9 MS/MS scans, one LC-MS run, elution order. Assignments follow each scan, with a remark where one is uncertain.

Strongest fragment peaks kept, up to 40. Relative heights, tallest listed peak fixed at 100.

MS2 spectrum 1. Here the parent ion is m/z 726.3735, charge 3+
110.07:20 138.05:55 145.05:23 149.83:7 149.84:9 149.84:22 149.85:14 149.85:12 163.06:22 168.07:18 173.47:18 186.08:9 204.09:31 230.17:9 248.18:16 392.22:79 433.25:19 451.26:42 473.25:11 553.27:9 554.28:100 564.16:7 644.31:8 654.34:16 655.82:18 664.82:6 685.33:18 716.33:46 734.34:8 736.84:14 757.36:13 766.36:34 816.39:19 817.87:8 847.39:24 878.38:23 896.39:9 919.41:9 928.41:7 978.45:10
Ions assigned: 110.07 imm H | 230.17 whole tag
Best hit: [+229.1629]-AHQHHAQQQTQHNQVR (0.60) or none of these (0.40)
Neutral mass: 2176.099 Da

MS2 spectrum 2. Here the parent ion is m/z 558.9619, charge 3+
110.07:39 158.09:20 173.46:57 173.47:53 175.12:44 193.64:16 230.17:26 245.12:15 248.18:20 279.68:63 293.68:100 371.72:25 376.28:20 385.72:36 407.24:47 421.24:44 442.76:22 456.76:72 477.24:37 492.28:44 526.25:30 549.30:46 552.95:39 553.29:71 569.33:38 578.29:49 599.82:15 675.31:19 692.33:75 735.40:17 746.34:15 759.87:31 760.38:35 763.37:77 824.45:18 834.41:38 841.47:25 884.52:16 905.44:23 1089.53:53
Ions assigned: 175.12 y1 | 477.24 y4 | 578.29 y5 | 692.33 y6 | 763.37 y7 | 834.41 y8 | 905.44 y9 | 1089.53 y11 | 193.64 b1++ | 293.68 b3++ | 385.72 b5++ | 841.47 b6 | 421.24 b6++ | 456.76 b7++ | 492.28 b8++ | 549.30 b9++ | 599.82 b10++ | 158.09 y1-NH3 | 245.12 y2-NH3 | 675.31 y6-NH3 | 746.34 y7-NH3 | 569.33 b3-NH3 | 824.45 b6-NH3 | 552.95 prec-H2O+++ | 553.29 prec-NH3+++ | 230.17 whole tag
Best hit: [+229.1629]-RAEPSAAANTSQSR (0.99)
Elemental formula: C64[13C]4H116N23[15N]O25
Error: -0.6 ppm
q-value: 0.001
Species: Chaetomium thermophilum
Neutral mass: 1673.864 Da

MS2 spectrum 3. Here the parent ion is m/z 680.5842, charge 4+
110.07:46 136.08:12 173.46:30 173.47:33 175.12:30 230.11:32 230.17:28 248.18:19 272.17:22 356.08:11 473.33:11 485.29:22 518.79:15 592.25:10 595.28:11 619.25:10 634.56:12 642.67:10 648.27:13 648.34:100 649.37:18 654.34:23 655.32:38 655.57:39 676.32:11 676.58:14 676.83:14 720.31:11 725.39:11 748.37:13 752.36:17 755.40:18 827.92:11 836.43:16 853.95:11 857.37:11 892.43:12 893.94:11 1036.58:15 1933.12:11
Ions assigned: 175.12 y1 | 592.25 y5 | 720.31 y6 | 857.37 y7 | 827.92 y12++ | 892.43 y13++ | 748.37 b5 | 755.40 b10++ | 676.32 prec-NH3++++ | 110.07 imm H | 230.17 whole tag | 676.58 prec-NH3++++ M+1 | 676.83 prec-NH3++++ M+2
Best hit: [+229.1629]-TDSSQSTESK[+229.1629]PQQHQMGNDR (0.90)
Elemental formula: C103[13C]8H181N33[15N]2O42S
Error: +1.6 ppm
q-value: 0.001
Species: Chaetomium thermophilum
Neutral mass: 2718.308 Da

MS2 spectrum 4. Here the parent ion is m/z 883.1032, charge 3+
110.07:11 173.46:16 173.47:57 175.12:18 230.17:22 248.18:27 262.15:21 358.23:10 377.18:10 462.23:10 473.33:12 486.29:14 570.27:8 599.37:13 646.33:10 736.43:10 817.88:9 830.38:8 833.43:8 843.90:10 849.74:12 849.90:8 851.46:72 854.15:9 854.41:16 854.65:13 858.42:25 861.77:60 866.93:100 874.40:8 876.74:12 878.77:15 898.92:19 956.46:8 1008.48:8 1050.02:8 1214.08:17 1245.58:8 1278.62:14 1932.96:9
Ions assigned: 175.12 y1 | 262.15 y2 | 570.27 y5 | 898.92 y17++ | 358.23 b1 | 486.29 b2 | 599.37 b3 | 736.43 b4 | 851.46 b5 | 1278.62 y13-CH4SO | 866.93 y17-CH4SO++ | 861.77 prec-CH4SO+++ | 110.07 imm H | 230.17 whole tag
Best hit: [+229.1629]-QQLHDPNSRPGASAM[+15.9949]EIHGNSR (0.90)
Elemental formula: C105[13C]4H176N37[15N]O37S
Error: -0.2 ppm
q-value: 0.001
Species: Chaetomium thermophilum
Neutral mass: 2646.288 Da

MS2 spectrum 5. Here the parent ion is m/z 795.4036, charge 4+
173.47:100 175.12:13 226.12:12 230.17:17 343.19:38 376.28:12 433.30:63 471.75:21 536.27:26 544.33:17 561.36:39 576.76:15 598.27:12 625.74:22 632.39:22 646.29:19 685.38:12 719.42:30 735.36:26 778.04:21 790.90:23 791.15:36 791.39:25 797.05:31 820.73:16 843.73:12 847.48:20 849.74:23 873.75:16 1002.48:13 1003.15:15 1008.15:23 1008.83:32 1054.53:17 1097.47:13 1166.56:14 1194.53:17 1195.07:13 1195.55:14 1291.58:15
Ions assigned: 376.28 y1 | 433.30 y2 | 561.36 y3 | 632.39 y4 | 719.42 y5 | 847.48 y7 | 1054.53 y18++ | 685.38 b4 | 343.19 b4++ | 471.75 b7++ | 536.27 b8++ | 1166.56 b19++ | 778.04 b19+++ | 1195.07 b20++ | 797.05 b20+++ | 820.73 b21+++ | 849.74 b22+++ | 544.33 y3-NH3 | 790.90 prec-H2O++++ | 791.15 prec-NH3++++ | 230.17 whole tag | 791.39 prec-NH3++++ M+1
Best hit: [+229.1629]-RPSDAGEEGGGSGNK[+229.1629]ESEEGASAQGK[+229.1629] (0.90)
Elemental formula: C120[13C]12H215N36[15N]3O51
Error: +3.5 ppm
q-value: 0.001
Species: Chaetomium thermophilum
Neutral mass: 3177.585 Da

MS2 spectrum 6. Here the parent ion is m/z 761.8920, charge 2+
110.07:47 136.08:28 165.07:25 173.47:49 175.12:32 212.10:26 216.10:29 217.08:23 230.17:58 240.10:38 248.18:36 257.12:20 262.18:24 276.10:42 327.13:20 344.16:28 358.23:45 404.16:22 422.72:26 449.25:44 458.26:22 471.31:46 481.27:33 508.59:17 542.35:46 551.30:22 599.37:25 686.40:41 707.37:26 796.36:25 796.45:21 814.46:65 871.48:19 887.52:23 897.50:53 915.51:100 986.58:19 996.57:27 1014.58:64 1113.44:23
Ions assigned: 358.23 b1 | 471.31 b2 | 542.35 b3 | 599.37 b4 | 686.40 b5 | 814.46 b6 | 915.51 b7 | 1014.58 b8 | 216.10 y2-H2O | 217.08 y2-NH3 | 344.16 y3-H2O | 796.45 b6-H2O | 897.50 b7-H2O | 996.57 b8-H2O | 887.52 a7 | 986.58 a8 | 257.12 internal QQ | 276.10 internal M[+15.9949]Q | 404.16 internal M[+15.9949]QQ | 230.17 whole tag
Best hit: [+229.1629]-QIAGSQTVM[+15.9949]QQS (0.99)
Elemental formula: C59[13C]4H108N17[15N]O23S
Error: +2.3 ppm
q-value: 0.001
Species: Chaetomium thermophilum
Neutral mass: 1521.769 Da

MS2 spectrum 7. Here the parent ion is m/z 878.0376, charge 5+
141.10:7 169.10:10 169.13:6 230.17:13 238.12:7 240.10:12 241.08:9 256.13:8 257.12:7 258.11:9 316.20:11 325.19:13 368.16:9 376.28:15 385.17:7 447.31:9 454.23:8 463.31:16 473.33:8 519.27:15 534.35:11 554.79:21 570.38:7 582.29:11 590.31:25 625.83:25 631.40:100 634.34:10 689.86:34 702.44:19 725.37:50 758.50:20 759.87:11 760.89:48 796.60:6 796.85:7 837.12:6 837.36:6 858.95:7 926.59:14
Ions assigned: 376.28 y1 | 463.31 y2 | 534.35 y3 | 631.40 y4 | 316.20 y4++ | 702.44 y5 | 519.27 b7++ | 554.79 b8++ | 590.31 b9++ | 625.83 b10++ | 689.86 b11++ | 725.37 b12++ | 760.89 b13++ | 858.95 b15++ | 141.10 internal AP-CO | 169.10 internal AP | 238.12 internal PAS-H2O | 240.10 internal QE-H2O | 256.13 internal PAS | 258.11 internal QE | 325.19 internal PVQ | 385.17 internal EAPS | 454.23 internal PVQE | 582.29 internal PVQEQ | 230.17 whole tag
Best hit: [+229.1629]-QTQNHAQAAAQAAPVQEQPASVEEEAPSAEEEQAPASK[+229.1629] (0.90)
Elemental formula: C178[13C]8H295N51[15N]2O69
Error: +2.3 ppm
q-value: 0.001
Species: Chaetomium thermophilum
Neutral mass: 4385.152 Da

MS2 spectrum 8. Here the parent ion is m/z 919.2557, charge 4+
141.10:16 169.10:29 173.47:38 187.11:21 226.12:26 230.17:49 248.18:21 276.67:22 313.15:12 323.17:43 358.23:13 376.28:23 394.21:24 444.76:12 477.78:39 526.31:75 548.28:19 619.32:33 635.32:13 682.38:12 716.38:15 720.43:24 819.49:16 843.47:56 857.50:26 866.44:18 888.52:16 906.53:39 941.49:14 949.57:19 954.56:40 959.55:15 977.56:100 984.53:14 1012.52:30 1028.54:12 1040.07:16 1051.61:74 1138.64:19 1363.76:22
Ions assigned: 376.28 y1 | 857.50 y5 | 954.56 y6 | 477.78 y6++ | 1051.61 y7 | 526.31 y7++ | 1138.64 y8 | 1363.76 y10 | 682.38 y10++ | 843.47 y13++ | 1040.07 y17++ | 358.23 b2 | 720.43 b6 | 819.49 b7 | 906.53 b8 | 977.56 b9 | 888.52 b8-H2O | 959.55 b9-H2O | 949.57 a9 | 141.10 internal PA-CO | 169.10 internal PA | 187.11 internal VS | 226.12 internal PQ | 313.15 internal PQS | 323.17 internal PPQ | 394.21 internal QAPP | 548.28 internal PPPQQ | 619.32 internal PPPQQA | 635.32 internal PPQPQS | 230.17 whole tag
Best hit: [+229.1629]-AGPPPAVSAPPPQQAPPQAPPQPQSPPPQQQK[+229.1629] (0.90)
Elemental formula: C160[13C]8H263N43[15N]2O47
Error: +4.2 ppm
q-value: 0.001
Species: Chaetomium thermophilum
Neutral mass: 3672.994 Da

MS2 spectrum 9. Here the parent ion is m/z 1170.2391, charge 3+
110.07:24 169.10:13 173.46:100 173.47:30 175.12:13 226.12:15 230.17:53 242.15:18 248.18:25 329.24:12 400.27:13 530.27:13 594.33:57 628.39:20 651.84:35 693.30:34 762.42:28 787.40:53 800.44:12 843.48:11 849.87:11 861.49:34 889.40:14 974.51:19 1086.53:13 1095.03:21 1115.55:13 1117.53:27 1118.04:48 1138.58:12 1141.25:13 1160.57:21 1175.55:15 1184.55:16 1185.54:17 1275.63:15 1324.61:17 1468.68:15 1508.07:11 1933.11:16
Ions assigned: 175.12 y1 | 530.27 y5 | 594.33 y11++ | 651.84 y12++ | 787.40 y15++ | 1117.53 y23++ | 1324.61 y27++ | 762.42 b6 | 861.49 b7 | 1275.63 b11 | 843.48 b7-H2O | 230.17 whole tag | 1118.04 y23++ M+1
Best hit: [+229.1629]-GSSLSTVPSDDGASAATSDVGDDSSTLLRPNSGR (0.60) or none of these (0.40)
Neutral mass: 3507.695 Da

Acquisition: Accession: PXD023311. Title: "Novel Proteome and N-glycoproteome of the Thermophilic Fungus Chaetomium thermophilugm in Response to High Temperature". The sample under study is from Thermochaetoides thermophila. Experimental condition: strain: CGMCC 3.17990; material: mycelium; medium: CCM medium; time: 3 days growth; temperature: 30, 50 and 55 °C mixed in one TMT set; fraction: 2. Digestion protease: trypsin. Data were collected with HCD fragmentation on Q Exactive Plus.